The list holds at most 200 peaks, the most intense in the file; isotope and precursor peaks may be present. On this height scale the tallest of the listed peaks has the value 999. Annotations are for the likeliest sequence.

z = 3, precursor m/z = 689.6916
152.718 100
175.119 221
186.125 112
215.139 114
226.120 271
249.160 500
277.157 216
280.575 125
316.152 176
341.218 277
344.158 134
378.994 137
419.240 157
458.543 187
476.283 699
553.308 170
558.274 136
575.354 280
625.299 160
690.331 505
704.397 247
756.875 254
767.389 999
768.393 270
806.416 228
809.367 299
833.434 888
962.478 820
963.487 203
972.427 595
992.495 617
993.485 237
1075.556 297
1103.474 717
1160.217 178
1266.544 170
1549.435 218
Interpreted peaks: y1 +R at 175.119; y4 +SLT at 476.283; y5 +V at 575.354; y6 +E at 704.397; y7 +E at 833.434; y8 +E at 962.478; y9 +I at 1075.556; b5 at 625.299; b7 +AA at 767.389; b9 +PQ at 992.495; y3-H2O^2 at 186.125; LT internal at 215.139; PQ internal at 226.120; EVS internal at 316.152; b7 M+1 at 768.393; y8 M+1 at 963.487
Rank 1: WLSHTAAPQIEEEVSLTR, probability 0.99
Modified residues: none | Theoretical neutral mass: 2066.0433 Da | Precursor mass error: +4.7 ppm | Explained intensity: 53% | Cleavages seen: 9 of 17 | Source protein: Nuclear pore complex protein Nup98-Nup96 (Nup98, Q6PFD9) | Residues: 1308-1325 | Precursor neutral mass: 2066.053 Da | Residues the ladder does not order: W1-T5, P8-Q9, S15-T17

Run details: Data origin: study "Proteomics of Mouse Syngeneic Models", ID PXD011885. This one is from Mus musculus. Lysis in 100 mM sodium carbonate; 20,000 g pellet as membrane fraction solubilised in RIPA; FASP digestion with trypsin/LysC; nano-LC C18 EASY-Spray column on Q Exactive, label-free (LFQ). Sample details: strain: RENCA; tumor type: renal cancer; extract: membrane-enriched fraction. For digestion, trypsin was used. Which instrument and fragmentation? Q Exactive and HCD.